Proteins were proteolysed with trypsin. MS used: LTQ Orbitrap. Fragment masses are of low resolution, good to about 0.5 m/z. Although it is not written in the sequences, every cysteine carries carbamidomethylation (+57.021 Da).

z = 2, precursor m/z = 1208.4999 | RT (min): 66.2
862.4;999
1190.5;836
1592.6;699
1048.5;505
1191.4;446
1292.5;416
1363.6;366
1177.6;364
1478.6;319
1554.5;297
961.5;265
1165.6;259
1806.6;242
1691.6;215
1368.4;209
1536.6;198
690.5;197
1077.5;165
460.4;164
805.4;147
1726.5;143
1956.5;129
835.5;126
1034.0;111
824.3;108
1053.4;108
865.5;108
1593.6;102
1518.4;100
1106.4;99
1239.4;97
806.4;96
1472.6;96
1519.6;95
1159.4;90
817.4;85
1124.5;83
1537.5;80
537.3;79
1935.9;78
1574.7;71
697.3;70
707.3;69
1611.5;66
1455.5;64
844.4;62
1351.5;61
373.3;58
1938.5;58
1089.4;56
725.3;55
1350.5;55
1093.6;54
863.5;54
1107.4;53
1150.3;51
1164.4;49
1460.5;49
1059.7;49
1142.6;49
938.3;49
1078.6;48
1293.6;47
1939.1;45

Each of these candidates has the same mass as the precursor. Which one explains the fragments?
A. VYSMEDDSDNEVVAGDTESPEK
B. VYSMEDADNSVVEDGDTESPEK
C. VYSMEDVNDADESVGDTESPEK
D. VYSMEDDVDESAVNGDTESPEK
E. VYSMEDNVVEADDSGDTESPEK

C; VYSMEDVNDADESVGDTESPEK.

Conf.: 99%
Peaks accounted for:
| m/z | ion |
|---|---|
| 373.3 | y3 |
| 460.4 | y4 |
| 690.5 | y6 |
| 805.4 | y7 |
| 862.4 | y8 |
| 961.5 | y9 |
| 1048.5 | y10 |
| 1177.6 | y11 |
| 1292.5 | y12 |
| 1363.6 | y13 |
| 1478.6 | y14 |
| 1592.6 | y15 |
| 1691.6 | y16 |
| 1806.6 | y17 |
| 1935.9 | y18 |
| 1034.0 | y19++ |
| 1077.5 | y20++ |
| 725.3 | b6 |
| 824.3 | b7 |
| 938.3 | b8 |
| 1053.4 | b9 |
| 1124.5 | b10 |
| 1239.4 | b11 |
| 1368.4 | b12 |
| 1455.5 | b13 |
| 1554.5 | b14 |
| 1611.5 | b15 |
| 1726.5 | b16 |
| 844.4 | y8-H2O |
| 1460.5 | y14-H2O |
| 1574.7 | y15-H2O |
| 707.3 | b6-H2O |
| 1106.4 | b10-H2O |
| 1350.5 | b12-H2O |
| 1351.5 | b12-NH3 |
| 1536.6 | b14-H2O |
| 697.3 | a6 |
| 1159.4 | y11-H2O or y21++ |
| 863.5 | y8 isotope |
| 1293.6 | y12 isotope |